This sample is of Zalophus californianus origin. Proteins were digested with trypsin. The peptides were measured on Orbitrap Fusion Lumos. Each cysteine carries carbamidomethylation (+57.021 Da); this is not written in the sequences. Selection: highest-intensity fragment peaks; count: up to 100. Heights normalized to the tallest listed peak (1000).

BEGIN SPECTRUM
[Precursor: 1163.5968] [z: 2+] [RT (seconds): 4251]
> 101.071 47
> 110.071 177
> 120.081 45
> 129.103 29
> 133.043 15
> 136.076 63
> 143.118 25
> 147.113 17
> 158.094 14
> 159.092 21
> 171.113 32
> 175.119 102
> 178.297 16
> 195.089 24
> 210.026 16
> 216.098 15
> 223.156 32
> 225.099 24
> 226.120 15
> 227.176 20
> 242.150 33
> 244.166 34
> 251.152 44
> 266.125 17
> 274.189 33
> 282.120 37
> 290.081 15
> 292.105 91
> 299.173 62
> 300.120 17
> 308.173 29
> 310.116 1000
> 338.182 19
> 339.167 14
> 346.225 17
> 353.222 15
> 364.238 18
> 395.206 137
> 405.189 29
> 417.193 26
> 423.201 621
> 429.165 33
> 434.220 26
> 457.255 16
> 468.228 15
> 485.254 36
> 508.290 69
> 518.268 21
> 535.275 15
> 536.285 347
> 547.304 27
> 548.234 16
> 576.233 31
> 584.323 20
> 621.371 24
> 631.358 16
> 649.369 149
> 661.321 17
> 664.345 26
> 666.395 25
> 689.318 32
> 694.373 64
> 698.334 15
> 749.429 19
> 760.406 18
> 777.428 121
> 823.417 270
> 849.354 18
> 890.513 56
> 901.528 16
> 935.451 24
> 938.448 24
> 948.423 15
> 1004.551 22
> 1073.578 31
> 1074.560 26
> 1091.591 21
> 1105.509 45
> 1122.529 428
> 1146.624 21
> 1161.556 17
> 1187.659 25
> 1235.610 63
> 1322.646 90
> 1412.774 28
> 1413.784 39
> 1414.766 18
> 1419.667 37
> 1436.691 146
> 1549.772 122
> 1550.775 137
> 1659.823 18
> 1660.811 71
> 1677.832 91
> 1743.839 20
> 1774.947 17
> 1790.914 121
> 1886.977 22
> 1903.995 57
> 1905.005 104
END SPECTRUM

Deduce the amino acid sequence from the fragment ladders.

The precursor m/z of 1163.5968 at charge 2+ translates to a neutral mass of 2325.179 Da.

y ions in order from the C-terminus, measured from water plus a proton (19.018):
y1 175.119: +156.101 = R
y2 274.189: +99.070 = V
y3 434.220: +160.031 = C(+57.02)
y4 547.304: +113.084 = L/I
y5 694.373: +147.069 = F
y6 823.417: +129.044 = E
y7 938.448: +115.031 = D
y9 1122.529: +184.081 = a gap consistent with P + S
y10 1235.610: +113.081 = L/I
y11 1322.646: +87.036 = S
y12 1436.691: +114.045 = N
y13 1549.772: +113.081 = L/I
y14 1677.832: +128.060 = Q
y15 1790.914: +113.082 = L/I
y16 1903.995: +113.081 = L/I
From the last y ion up to MH+: 422.19 = a stretch that the mass alone does not identify

The b ions, taken from the N-terminus, build up from a proton (1.007):
b? 310.116: +309.109 = a stretch that the mass alone does not identify
b? 423.201: +113.085 = L/I
b? 536.285: +113.084 = L/I
b? 649.369: +113.084 = L/I
b? 777.428: +128.059 = Q
b? 890.513: +113.085 = L/I
b? 1004.551: +114.038 = N
b? 1091.591: +87.040 = S

These steps get as far as (309.109 Da)LLLQLNSL(184.081 Da)DEFLCVR, leaving the gaps open. Read L as L or I.

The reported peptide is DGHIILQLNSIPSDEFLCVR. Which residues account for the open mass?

DGH weighs 309.107, for the gap of 309.109.
PS weighs 184.085, for the gap of 184.081.
Total: 2325.179 Da calculated, 2325.179 Da from the precursor.

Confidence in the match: 0.99
Assignments:
101.071  imm(Q)
110.071  imm(H)
120.081  imm(F)
133.043  imm(C(cam))
158.094  y(1)-NH3+
175.119  y(1)+
195.089  int(GH)
223.156  int(HI-CO)
227.176  int(II)
242.150  int(LQ)
251.152  int(HI)
274.189  y(2)+
282.120  a(3)+
292.105  b(3)-H2O+
300.120  int(PSD)
308.173  int(GHI)
310.116  b(3)+
364.238  int(HII)
395.206  a(4)+
405.189  b(4)-H2O+
417.193  y(3)-NH3+
423.201  b(4)+
429.165  int(PSDE)
434.220  y(3)+
508.290  a(5)+
536.285  b(5)+
547.304  y(4)+
576.233  int(PSDEF)
621.371  a(6)+
631.358  b(6)-H2O+
649.369  b(6)+
689.318  int(PSDEFL)
694.373  y(5)+
749.429  a(7)+
760.406  b(7)-NH3+
777.428  b(7)+
823.417  y(6)+
890.513  b(8)+
938.448  y(7)+
1004.551  b(9)+
1073.578  b(10)-H2O+
1074.560  b(10)-NH3+
1091.591  b(10)+
1105.509  y(9)-NH3+
1122.529  y(9)+
1235.610  y(10)+
1322.646  y(11)+
1419.667  y(12)-NH3+
1436.691  y(12)+
1549.772  y(13)+
1550.775  y(13)+ isotope
1659.823  y(14)-H2O+
1660.811  y(14)-NH3+
1677.832  y(14)+
1790.914  y(15)+
1886.977  y(16)-NH3+
1903.995  y(16)+
1905.005  y(16)+ isotope
Another precursor seems to contribute: SHIFVEMSHITSALTWLAQR (2+, m/z 1164.10): b(2)+ 225.099, b(3)+ 338.182, b(4)+ 485.254, b(5)+ 584.323, y(10)+ 1146.624